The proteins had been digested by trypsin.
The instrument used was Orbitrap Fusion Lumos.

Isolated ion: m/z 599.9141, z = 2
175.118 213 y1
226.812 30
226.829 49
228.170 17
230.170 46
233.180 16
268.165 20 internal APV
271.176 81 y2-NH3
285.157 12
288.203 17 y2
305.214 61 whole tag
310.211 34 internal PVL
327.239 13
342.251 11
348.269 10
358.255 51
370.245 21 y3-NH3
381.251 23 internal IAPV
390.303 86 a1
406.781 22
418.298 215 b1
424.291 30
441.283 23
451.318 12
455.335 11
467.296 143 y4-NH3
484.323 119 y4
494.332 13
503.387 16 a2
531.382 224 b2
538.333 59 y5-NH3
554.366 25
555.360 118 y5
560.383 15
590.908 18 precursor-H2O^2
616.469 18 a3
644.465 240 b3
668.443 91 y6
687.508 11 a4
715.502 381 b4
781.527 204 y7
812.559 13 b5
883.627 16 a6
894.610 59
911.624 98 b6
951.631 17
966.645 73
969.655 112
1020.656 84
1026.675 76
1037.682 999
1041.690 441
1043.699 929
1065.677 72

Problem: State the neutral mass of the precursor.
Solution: Neutral mass = 2 × (m/z − 1.00728) = 1197.814 Da.

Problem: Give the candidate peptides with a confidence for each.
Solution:
#1 [TMTpro]-LLIAPVLR: 99%

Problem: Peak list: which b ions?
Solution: b1, b2, b3, b4, b5 and b6.

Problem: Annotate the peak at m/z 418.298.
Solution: The peak at m/z 418.298 is assigned to b1, which represents the first residue (L), charge 1+.

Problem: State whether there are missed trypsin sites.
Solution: It has none.